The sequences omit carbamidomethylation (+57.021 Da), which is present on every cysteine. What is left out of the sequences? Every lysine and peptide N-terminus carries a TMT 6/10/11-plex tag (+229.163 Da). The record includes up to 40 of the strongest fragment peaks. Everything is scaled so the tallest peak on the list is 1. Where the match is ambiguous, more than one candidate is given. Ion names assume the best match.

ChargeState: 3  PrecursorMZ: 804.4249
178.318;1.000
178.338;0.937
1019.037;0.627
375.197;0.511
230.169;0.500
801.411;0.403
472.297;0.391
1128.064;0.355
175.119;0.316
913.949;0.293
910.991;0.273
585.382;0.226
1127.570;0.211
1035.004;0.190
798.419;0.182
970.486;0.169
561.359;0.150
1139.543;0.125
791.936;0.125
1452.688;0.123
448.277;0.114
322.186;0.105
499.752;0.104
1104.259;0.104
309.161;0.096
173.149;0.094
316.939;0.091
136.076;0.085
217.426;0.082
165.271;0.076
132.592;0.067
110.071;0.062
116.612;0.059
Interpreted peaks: y1 = 175.119 | y3 = 375.197 | y7 = 801.411 | y16++ = 913.949 | y17++ = 970.486 | y18++ = 1035.004 | b2 = 472.297 | b3 = 585.382 | b14++ = 910.991 | b16++ = 1019.037 | p-H2O+++ = 798.419 | cleaved tag = 230.169
Putative IDs:
#1 LEIPGSRLEQEEPLTDAER (90%)
Modified residues: only the fixed ones
Molecular formula: C100[13C]4H172N27[15N]O37
Calculated monoisotopic mass: 2410.2543 Da
Bonds covered: 7 of 18
Protein's organism: Homo sapiens
Neutral mass: 2410.253 Da

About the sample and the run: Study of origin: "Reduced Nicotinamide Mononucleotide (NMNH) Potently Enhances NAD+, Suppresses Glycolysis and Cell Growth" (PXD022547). The biological source of the sample is Homo sapiens. Experimental condition: material: cultured cells. The proteins underwent trypsin digestion. Measured on Orbitrap Fusion Lumos (HCD).